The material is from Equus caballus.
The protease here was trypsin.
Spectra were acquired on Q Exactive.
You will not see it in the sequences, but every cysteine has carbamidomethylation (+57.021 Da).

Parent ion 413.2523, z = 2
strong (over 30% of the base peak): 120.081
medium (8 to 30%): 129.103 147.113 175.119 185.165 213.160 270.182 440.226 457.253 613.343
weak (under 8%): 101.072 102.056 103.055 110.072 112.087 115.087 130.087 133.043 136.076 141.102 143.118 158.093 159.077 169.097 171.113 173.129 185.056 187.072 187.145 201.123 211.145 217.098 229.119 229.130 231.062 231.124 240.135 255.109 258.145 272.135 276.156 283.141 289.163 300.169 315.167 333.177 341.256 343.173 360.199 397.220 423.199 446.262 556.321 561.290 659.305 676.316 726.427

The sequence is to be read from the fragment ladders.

The 2+ precursor at m/z 413.2523 corresponds to a neutral mass of 824.490 Da.

y ions read from the C-terminal end; the starting point is water plus a proton (19.018):
y1 175.119: +156.101 = R
y2 289.163: +114.044 = N
y3 360.199: +71.036 = A
y4 457.253: +97.054 = P
y5 556.321: +99.068 = V
y6 613.343: +57.022 = G
y7 726.427: +113.084 = L/I
Between the last y ion and the whole peptide (MH+): 99.07 = V

The b series goes from the N-terminus, and its starting value is a proton (1.007):
b2 213.160: +212.153 = a gap, perhaps L/I + V
b3 270.182: +57.022 = G

The peptide comes out as VLGVPANR, calculated mass 824.487 Da. The ladders do not distinguish L from I.

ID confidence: 0.99
Marked peaks: imm. R-NH3 112.087, y1-NH3 158.093, y1 175.119, a2 185.165, b2 213.160, y4++ 229.130, b3 270.182, y2-NH3 272.135, int. PAN 283.141, y2 289.163, y3-NH3 343.173, y3 360.199, y4-NH3 440.226, y4 457.253, y5 556.321, y6 613.343, y7 726.427